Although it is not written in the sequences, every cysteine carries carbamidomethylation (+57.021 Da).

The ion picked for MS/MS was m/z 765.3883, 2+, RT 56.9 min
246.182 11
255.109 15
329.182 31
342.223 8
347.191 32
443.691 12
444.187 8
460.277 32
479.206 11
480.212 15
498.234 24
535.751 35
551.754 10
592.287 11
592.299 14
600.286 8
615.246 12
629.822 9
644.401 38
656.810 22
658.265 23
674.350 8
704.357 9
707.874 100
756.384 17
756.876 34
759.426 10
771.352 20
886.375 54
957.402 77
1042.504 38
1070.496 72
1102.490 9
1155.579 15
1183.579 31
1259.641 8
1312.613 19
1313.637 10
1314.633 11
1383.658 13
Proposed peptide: DRPECLDALIEAK
Posterior probability: 0.99
PTMs: only the fixed ones; Chemical formula: C64H108N18O23S; Theoretical neutral mass: 1528.7555 Da; Precursor error: +4.2 ppm; Share of listed intensity explained: 88%; Bond coverage: 11 of 12; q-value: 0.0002; Neutral mass: 1528.762 Da; Specificity: one end was not made by the enzyme; Stretches of unproven order: P3-E4
What each peak is:
246.182 11 ?
255.109 15 b2-NH3
329.182 31 y3-H2O
342.223 8 ?
347.191 32 y3
443.691 12 b7^2+
444.187 8 ?
460.277 32 y4
479.206 11 b8^2+
480.212 15 b4-H2O
498.234 24 b4
535.751 35 b9^2+
551.754 10 ?
592.287 11 b10^2+
592.299 14 ?
600.286 8 ?
615.246 12 int(PECLD)
629.822 9 y11^2+
644.401 38 y6
656.810 22 b11^2+
658.265 23 b5
674.350 8 ?
704.357 9 ?
707.874 100 y12^2+
756.384 17 precursor-H2O^2+
756.876 34 precursor-NH3^2+
759.426 10 y7
771.352 20 b6
886.375 54 b7
957.402 77 b8
1042.504 38 a9
1070.496 72 b9
1102.490 9 ?
1155.579 15 a10
1183.579 31 b10
1259.641 8 ?
1312.613 19 b11
1313.637 10 ?
1314.633 11 ?
1383.658 13 b12

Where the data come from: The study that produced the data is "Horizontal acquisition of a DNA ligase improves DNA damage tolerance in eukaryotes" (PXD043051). Sample species: Adineta vaga. The digestion used trypsin. The measurements were made on timsTOF Pro.